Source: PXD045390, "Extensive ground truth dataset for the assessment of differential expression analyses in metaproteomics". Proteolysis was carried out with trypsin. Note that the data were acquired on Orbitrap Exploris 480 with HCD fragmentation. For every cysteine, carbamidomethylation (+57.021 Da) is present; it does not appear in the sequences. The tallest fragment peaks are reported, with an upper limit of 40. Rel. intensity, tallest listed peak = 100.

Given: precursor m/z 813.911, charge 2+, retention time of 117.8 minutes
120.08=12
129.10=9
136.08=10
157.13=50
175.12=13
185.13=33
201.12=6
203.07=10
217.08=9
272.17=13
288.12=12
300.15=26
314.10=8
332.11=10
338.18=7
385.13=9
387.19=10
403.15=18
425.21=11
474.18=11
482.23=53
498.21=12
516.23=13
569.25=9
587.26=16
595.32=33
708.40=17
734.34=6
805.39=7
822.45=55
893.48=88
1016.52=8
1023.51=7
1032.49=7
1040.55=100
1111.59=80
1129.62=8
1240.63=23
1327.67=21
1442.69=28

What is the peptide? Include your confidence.
ALDSEAFANLLGSYR
Match confidence: 99%

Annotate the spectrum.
{"120.08": "F immonium", "136.08": "Y immonium", "157.13": "a2", "175.12": "y1", "185.13": "b2", "203.07": "internal DS", "217.08": "internal SE", "288.12": "internal SEA", "300.15": "b3", "314.10": "internal DSE-H2O", "332.11": "internal DSE", "338.18": "y2", "387.19": "b4", "403.15": "internal DSEA", "425.21": "y3", "482.23": "y4", "498.21": "b5-H2O", "516.23": "b5", "569.25": "b6-H2O", "587.26": "b6", "595.32": "y5", "708.40": "y6", "734.34": "b7", "805.39": "precursor-NH3^2", "822.45": "y7", "893.48": "y8", "1032.49": "b10", "1040.55": "y9", "1111.59": "y10", "1240.63": "y11", "1327.67": "y12", "1442.69": "y13"}

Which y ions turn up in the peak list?
y1, y2, y3, y4, y5, y6, y7, y8, y9, y10, y11, y12 and y13.

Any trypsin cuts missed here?
None were missed.

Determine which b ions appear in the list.
b2, b3, b4, b5, b6, b7 and b10.

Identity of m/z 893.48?
Peak m/z 893.48 -> y8: the last 8 residues (ANLLGSYR), charge 1+.